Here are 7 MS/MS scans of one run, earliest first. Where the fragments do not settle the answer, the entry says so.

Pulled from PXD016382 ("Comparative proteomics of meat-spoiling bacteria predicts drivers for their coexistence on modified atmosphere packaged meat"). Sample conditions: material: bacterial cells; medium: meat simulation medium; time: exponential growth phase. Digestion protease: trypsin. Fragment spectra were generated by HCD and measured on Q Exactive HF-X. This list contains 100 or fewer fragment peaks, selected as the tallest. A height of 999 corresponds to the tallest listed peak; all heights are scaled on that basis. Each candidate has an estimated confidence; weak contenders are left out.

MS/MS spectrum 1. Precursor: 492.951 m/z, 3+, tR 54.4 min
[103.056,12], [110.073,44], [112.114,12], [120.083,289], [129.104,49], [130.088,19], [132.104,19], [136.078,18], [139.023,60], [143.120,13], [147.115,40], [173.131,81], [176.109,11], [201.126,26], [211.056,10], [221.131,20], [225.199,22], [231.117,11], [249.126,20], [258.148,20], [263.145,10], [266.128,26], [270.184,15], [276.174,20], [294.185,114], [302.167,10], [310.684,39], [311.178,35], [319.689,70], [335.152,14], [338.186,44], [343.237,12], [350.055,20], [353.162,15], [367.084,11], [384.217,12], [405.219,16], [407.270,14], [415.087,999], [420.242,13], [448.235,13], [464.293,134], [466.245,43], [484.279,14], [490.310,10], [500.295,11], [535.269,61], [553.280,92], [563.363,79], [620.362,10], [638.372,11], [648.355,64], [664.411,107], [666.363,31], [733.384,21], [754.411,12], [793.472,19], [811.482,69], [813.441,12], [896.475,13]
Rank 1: SIHQSIFTVGIFK (secure, 99%)
Assigned peaks: y1 = 147.115, y2 = 294.185, y3 = 407.270, y4 = 464.293, y5 = 563.363, y6 = 664.411, y7 = 811.482, b2 = 201.126, b3 = 338.186, b4 = 466.245, b5 = 553.280, b6 = 666.363, b7 = 813.441, y1-H2O = 129.104, y1-NH3 = 130.088, y2-H2O = 276.174, y7-H2O = 793.472, b4-H2O = 448.235, b5-H2O = 535.269, b6-H2O = 648.355, b8-H2O = 896.475, a2 = 173.131, a6 = 638.372, int(FT-CO) = 221.131, int(FT-H2O) = 231.117, int(FT) = 249.126, int(TVG) = 258.148, int(HQ) = 266.128, int(VGI) = 270.184, int(HQS-H2O) = 335.152, int(HQS) = 353.162, int(FTVG) = 405.219, immonium H = 110.073, immonium F = 120.083

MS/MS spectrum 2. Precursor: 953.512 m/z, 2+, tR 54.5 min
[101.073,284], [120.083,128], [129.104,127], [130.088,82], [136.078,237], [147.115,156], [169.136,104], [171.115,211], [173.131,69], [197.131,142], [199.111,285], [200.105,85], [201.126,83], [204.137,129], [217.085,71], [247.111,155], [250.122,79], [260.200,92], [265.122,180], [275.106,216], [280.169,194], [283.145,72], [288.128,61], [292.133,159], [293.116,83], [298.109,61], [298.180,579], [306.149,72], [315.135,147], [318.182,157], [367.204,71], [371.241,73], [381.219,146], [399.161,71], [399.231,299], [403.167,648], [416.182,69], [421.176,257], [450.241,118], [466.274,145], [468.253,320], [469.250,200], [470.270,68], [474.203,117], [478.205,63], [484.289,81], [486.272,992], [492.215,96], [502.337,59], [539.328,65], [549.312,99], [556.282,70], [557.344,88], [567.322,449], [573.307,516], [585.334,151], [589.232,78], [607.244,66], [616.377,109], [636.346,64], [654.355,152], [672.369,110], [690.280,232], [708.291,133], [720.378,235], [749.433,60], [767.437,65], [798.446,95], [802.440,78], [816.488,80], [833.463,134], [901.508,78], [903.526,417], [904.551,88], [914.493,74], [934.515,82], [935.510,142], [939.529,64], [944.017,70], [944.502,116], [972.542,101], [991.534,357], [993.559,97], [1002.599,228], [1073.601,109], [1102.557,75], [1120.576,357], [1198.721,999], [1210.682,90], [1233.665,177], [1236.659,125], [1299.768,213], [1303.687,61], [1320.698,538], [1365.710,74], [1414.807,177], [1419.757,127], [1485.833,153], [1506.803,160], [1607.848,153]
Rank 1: EYQADTPVVSSLNLEIK (probable, 90%)
Assigned peaks: y1 = 147.115, y2 = 260.200, y5 = 616.377, y7 = 816.488, y8 = 903.526, y9 = 1002.599, y11 = 1198.721, y12 = 1299.768, y13 = 1414.807, y14 = 1485.833, b2 = 293.116, b3 = 421.176, b4 = 492.215, b5 = 607.244, b6 = 708.291, y1-H2O = 129.104, y1-NH3 = 130.088, y15-H2O++ = 798.446, b2-H2O = 275.106, b3-H2O = 403.167, b4-H2O = 474.203, b5-H2O = 589.232, b6-H2O = 690.280, a2 = 265.122, precursor-H2O++ = 944.502, int(QAD) = 315.135, int(QADT) = 416.182, int(LNLE) = 470.270, immonium Q = 101.073, immonium Y = 136.078
Likely co-fragmented peptide: TPVTSVSIEGTLFSPANGK (2+, m/z 953.00): b2 = 199.111, y2 = 204.137, b3 = 298.180, y3 = 318.182, b4 = 399.231, y5 = 486.272, y6 = 573.307, b6 = 585.334, b7 = 672.369, y7 = 720.378, y8 = 833.463, b9 = 914.493, y9 = 934.515, y10 = 991.534, y11 = 1120.576, y12 = 1233.665, y13 = 1320.698, b14 = 1419.757, y15 = 1506.803, y16 = 1607.848

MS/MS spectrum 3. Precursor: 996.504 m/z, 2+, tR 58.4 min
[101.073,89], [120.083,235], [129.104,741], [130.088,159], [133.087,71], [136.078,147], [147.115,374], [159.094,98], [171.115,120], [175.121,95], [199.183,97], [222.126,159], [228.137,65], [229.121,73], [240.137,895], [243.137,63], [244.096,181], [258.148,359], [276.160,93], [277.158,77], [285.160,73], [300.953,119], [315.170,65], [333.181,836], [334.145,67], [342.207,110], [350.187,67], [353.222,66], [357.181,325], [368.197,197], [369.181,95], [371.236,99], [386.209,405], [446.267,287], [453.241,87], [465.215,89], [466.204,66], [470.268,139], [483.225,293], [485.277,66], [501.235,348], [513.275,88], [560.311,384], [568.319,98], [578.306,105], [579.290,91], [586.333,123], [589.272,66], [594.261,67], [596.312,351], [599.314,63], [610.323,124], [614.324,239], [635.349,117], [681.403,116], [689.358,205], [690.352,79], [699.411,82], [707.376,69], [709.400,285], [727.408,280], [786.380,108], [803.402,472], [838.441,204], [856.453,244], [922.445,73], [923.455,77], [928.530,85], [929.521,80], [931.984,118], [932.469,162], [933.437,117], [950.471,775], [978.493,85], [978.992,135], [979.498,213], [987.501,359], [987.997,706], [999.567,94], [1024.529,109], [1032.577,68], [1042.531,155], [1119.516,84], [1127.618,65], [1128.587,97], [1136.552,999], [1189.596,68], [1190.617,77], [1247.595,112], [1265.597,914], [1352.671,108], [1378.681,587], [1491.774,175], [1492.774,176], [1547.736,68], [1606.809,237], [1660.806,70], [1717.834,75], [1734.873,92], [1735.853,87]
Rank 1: EKQDLLEWFNENIGEK (secure, 99%)
Assigned peaks: y1 = 147.115, y2 = 276.160, y3 = 333.181, y4 = 446.267, y5 = 560.311, y6 = 689.358, y7 = 803.402, y8 = 950.471, y9 = 1136.552, y10 = 1265.597, y11 = 1378.681, y12 = 1491.774, y13 = 1606.809, y15++ = 931.984, b2 = 258.148, b3 = 386.209, b4 = 501.235, b5 = 614.324, b6 = 727.408, b7 = 856.453, b8 = 1042.531, b9 = 1189.596, b15++ = 923.455, y1-H2O = 129.104, y1-NH3 = 130.088, y3-H2O = 315.170, y7-NH3 = 786.380, y8-NH3 = 933.437, y9-NH3 = 1119.516, y10-H2O = 1247.595, y14-NH3 = 1717.834, b2-H2O = 240.137, b3-H2O = 368.197, b3-NH3 = 369.181, b4-H2O = 483.225, b5-H2O = 596.312, b6-H2O = 709.400, b7-H2O = 838.441, b8-H2O = 1024.529, a6 = 699.411, precursor-H2O++ = 987.501, precursor-NH3++ = 987.997, int(IG) = 171.115, int(NI) = 228.137, int(DL) = 229.121, int(LE) = 243.137, int(QD) = 244.096, int(NIG) = 285.160, int(DLL) = 342.207, int(QDL) = 357.181, int(QDLL) = 470.268, int(KQDL) = 485.277, immonium Q = 101.073, immonium F = 120.083, immonium W = 159.094, y12 isotope = 1492.774

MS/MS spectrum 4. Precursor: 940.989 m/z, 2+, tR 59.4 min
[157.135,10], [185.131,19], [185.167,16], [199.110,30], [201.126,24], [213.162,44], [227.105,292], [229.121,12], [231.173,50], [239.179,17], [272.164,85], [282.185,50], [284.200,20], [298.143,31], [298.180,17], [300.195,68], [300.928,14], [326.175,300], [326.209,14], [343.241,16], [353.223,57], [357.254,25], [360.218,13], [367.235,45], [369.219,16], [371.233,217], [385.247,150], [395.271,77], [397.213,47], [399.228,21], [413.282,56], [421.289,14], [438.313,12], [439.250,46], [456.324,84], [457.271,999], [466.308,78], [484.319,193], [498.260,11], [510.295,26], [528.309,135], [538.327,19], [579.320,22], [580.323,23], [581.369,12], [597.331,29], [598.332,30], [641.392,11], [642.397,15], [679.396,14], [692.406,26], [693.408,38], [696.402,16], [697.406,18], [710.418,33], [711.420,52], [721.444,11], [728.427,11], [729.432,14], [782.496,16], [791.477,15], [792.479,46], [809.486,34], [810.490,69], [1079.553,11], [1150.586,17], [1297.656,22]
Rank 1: ALGAGDVFAYDLDEVAVR (uncertain, 60%)
Assigned peaks: y9 = 1079.553, y10 = 1150.586, y11 = 1297.656, b2 = 185.131, a2 = 157.135

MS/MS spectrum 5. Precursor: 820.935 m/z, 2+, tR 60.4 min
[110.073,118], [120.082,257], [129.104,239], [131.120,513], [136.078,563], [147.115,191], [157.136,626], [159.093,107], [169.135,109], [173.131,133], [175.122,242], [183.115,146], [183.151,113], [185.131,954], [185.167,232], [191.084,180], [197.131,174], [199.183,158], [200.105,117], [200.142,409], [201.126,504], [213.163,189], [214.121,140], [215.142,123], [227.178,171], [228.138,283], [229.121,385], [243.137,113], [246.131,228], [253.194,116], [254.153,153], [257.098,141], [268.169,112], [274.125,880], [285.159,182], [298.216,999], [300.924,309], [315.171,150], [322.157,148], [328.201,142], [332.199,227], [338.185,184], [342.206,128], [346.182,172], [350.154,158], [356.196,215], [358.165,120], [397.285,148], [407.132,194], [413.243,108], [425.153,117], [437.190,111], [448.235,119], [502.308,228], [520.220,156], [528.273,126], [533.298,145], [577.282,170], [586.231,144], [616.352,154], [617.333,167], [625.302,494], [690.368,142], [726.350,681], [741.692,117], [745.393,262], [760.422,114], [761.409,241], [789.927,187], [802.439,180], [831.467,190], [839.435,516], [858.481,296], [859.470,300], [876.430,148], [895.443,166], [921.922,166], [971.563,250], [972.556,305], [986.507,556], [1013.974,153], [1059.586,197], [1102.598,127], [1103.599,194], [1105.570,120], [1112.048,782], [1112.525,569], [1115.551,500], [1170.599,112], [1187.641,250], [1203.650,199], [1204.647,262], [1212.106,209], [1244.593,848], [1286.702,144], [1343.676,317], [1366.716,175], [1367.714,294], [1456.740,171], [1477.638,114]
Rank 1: AILVEEFITGTEYR (probable, 90%)
Assigned peaks: y1 = 175.122, y2 = 338.185, y5 = 625.302, y6 = 726.350, y7 = 839.435, y8 = 986.507, y9 = 1115.551, y10 = 1244.593, y12 = 1456.740, b2 = 185.131, b3 = 298.216, b4 = 397.285, b7 = 802.439, a2 = 157.136, int(LVE) = 342.206, int(VEE) = 358.165, immonium F = 120.082, immonium Y = 136.078
Likely co-fragmented peptide: GVGAAVQDIANLSIEGK (2+, m/z 821.46): y1 = 147.115, b3 = 214.121, b4 = 285.159, b5 = 356.196, y5 = 533.298, y8 = 831.467, y10 = 1059.586, y11 = 1187.641, y12 = 1286.702

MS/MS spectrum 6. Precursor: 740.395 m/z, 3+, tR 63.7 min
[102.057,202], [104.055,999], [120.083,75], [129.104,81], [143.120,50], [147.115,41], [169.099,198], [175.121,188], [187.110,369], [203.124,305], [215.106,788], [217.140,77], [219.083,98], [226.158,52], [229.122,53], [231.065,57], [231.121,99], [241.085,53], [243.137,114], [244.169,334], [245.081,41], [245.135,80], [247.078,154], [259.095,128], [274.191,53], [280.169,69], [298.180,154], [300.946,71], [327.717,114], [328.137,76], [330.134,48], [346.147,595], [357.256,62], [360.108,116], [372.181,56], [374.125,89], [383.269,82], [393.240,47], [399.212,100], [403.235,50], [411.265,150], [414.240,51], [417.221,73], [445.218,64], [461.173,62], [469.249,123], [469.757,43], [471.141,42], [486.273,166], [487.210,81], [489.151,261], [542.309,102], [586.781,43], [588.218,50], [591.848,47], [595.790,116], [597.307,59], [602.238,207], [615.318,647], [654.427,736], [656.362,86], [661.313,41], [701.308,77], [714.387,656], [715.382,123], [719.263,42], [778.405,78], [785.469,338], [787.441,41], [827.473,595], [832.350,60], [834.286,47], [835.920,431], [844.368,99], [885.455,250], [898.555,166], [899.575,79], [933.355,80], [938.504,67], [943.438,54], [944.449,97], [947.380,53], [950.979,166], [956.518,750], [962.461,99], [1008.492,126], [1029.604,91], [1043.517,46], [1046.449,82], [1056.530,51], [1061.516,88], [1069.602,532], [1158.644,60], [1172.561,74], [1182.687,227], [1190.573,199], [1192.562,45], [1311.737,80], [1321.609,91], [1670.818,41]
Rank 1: EEFEKIDAVEMLMPSLLPK (secure, 99%)
Assigned peaks: y1 = 147.115, y2 = 244.169, y3 = 357.256, y6 = 654.427, y6++ = 327.717, y7 = 785.469, y7++ = 393.240, y8 = 898.555, y9 = 1029.604, y10 = 1158.644, b2 = 259.095, b8 = 962.461, b9 = 1061.516, b10 = 1190.573, b10++ = 595.790, b11 = 1321.609, b11++ = 661.313, y1-H2O = 129.104, y2-H2O = 226.158, y12-NH3 = 1311.737, y12-NH3++ = 656.362, b2-H2O = 241.085, b8-H2O = 944.449, b9-H2O = 1043.517, b10-H2O = 1172.561, b10-H2O++ = 586.781, a1 = 102.057, int(PSL-H2O) = 280.169, int(PSL) = 298.180, int(PSLL) = 411.265, immonium M = 104.055, immonium F = 120.083

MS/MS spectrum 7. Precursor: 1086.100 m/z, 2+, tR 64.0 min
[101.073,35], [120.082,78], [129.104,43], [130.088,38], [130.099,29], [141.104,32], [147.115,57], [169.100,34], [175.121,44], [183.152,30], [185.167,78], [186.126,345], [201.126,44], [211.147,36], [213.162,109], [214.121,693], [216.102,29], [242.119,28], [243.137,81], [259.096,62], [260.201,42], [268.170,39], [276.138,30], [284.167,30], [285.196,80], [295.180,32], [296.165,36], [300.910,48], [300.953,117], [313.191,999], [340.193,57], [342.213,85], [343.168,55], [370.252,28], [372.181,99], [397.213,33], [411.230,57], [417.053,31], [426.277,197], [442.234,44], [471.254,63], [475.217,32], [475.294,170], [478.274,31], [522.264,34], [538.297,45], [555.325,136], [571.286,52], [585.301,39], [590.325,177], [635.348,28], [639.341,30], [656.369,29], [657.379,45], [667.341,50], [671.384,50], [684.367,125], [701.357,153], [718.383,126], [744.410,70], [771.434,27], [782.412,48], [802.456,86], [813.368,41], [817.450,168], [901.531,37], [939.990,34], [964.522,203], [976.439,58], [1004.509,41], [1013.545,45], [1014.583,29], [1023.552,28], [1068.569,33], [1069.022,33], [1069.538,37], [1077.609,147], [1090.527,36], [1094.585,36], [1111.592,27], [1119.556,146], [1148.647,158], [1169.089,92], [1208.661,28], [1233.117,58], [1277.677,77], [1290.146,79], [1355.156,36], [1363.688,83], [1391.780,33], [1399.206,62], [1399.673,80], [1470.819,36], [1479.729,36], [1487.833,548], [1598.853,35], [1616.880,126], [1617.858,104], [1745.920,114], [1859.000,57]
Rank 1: NVVIEEPLEALFIQNSEVK (secure, 98%)
Assigned peaks: y1 = 147.115, y7 = 817.450, y8 = 964.522, y9 = 1077.609, y10 = 1148.647, y11 = 1277.677, y11++ = 639.341, y13 = 1487.833, y13++ = 744.410, y14 = 1616.880, y15 = 1745.920, y16 = 1859.000, b2 = 214.121, b3 = 313.191, b4 = 426.277, b5 = 555.325, b6 = 684.367, b9 = 1023.552, b10 = 1094.585, y1-H2O = 129.104, y1-NH3 = 130.088, y13-NH3 = 1470.819, y14-H2O = 1598.853, b3-H2O = 295.180, b3-NH3 = 296.165, b5-NH3 = 538.297, b6-NH3 = 667.341, a2 = 186.126, a3 = 285.196, a6 = 656.369, int(PL-CO) = 183.152, int(VI-CO) = 185.167, int(PL) = 211.147, int(VI) = 213.162, int(IE) = 243.137, int(EE) = 259.096, int(EPL) = 340.193, int(IEE) = 372.181, int(PLEA) = 411.230, int(VIEE) = 471.254, int(PLEALF) = 671.384, immonium Q = 101.073, immonium F = 120.082